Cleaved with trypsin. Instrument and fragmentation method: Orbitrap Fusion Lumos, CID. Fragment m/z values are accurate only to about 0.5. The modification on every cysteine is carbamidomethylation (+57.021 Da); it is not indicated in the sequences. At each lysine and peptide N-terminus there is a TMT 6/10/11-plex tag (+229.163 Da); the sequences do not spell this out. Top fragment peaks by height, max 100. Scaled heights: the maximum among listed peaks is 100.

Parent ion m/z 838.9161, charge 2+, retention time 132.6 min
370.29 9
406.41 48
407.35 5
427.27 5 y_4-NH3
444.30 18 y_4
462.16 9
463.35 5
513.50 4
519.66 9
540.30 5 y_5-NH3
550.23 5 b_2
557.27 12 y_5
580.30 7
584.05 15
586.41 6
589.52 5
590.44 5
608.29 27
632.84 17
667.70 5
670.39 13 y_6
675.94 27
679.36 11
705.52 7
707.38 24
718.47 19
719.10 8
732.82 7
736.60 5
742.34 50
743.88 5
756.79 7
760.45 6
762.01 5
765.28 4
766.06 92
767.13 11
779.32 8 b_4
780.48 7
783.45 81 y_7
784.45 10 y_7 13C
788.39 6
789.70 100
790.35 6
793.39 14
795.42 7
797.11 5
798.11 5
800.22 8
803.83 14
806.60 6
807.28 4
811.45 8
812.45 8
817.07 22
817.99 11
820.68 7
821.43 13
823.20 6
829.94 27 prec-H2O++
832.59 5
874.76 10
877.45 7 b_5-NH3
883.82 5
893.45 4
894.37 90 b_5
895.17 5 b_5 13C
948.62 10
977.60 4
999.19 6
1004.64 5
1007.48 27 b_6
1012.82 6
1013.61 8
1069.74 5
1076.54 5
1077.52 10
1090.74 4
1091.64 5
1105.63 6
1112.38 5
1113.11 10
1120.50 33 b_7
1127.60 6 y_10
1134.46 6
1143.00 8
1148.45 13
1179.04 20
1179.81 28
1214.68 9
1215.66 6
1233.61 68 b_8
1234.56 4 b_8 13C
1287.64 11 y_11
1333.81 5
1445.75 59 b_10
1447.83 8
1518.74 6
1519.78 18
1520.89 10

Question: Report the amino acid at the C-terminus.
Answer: Arginine (R)

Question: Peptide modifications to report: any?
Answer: No, there is none to report.

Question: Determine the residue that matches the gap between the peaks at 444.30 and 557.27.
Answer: The observed gap, 112.97, agrees with the residue mass of leucine or isoleucine (L/I), 113.08.

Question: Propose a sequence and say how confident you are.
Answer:
  CCTQDILLPDGR [0.99]

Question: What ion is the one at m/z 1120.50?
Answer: m/z 1120.50 is labelled b_7, which refers to the first 7 residues (CCTQDIL), charge 1+.